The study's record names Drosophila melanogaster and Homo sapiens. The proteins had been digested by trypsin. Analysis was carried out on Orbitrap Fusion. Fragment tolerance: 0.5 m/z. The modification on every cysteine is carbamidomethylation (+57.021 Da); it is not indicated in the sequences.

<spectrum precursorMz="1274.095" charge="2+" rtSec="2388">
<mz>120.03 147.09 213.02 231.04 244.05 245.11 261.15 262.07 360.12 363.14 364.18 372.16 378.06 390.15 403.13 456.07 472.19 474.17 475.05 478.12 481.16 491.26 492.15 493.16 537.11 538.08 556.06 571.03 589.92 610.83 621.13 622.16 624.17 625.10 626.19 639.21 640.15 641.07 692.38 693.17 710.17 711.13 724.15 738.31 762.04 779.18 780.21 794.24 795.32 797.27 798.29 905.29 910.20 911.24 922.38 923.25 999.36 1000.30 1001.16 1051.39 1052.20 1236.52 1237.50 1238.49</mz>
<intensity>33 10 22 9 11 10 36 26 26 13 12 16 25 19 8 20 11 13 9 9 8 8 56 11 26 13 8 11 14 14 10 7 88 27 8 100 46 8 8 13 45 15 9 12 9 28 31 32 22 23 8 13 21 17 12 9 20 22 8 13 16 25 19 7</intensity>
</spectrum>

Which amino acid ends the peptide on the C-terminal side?
Lysine, symbol K.

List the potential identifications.
[Acetyl]-STFNFASMAAQLGQEQGISFENK (high)

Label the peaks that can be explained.
F immonium 120.03 | y1 147.09 | b2-H2O 213.02 | b2 231.04 | y2-NH3 244.05 | y2 261.15 | b3-H2O 360.12 | y3-H2O 372.16 | b3 378.06 | y3 390.15 | b4-H2O 474.17 | b4 492.15 | b4 M+1 493.16 | y4 537.11 | b5-H2O 621.13 | y5 624.17 | y5 M+1 625.10 | b5 639.21 | b5 M+1 640.15 | b6-NH3 693.17 | b6 710.17 | b6 M+1 711.13 | b7-H2O 779.18 | b7-NH3 780.21 | y7 794.24 | b7 797.27 | b7 M+1 798.29 | y8 922.38 | y8 M+1 923.25 | b9 999.36 | y9 1051.39 | y11 1236.52 | y11 M+1 1237.50

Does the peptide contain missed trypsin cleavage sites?
No missed sites.

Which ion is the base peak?
m/z 639.21 represents b5, namely the first 5 residues (STFNF), charge 1+.